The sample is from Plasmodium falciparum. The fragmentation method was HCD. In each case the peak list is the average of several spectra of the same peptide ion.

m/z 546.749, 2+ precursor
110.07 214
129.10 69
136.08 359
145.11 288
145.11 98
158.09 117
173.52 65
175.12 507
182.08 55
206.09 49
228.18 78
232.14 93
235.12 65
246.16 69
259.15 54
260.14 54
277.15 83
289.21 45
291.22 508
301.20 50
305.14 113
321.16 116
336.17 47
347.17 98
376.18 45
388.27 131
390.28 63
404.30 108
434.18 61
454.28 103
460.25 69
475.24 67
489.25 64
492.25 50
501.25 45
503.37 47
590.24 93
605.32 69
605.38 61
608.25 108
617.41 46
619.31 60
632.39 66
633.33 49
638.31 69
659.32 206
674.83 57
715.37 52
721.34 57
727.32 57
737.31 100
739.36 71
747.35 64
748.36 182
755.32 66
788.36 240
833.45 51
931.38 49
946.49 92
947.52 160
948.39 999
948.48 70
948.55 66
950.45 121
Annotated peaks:
136.08 Y immonium
145.11 tag ion
158.09 y1-NH3
175.12 y1
277.15 a1
305.14 b1
321.16 y2-NH3
434.18 b2
590.24 b4-H2O
608.25 b4
659.32 y5
727.32 a5
737.31 b5-H2O
755.32 b5
788.36 y6
Peptide call: [iTRAQ4plex]-C[Carbamidomethyl]ESSFYR
Probability correct: 0.99
Other possibilities: none in contention
Modified residues: an iTRAQ 4-plex tag on the N-terminus and carbamidomethylation on C1 | Calculated monoisotopic mass: 1091.4828 Da | Matched intensity: 33% | Order not fixed by the main ion series: none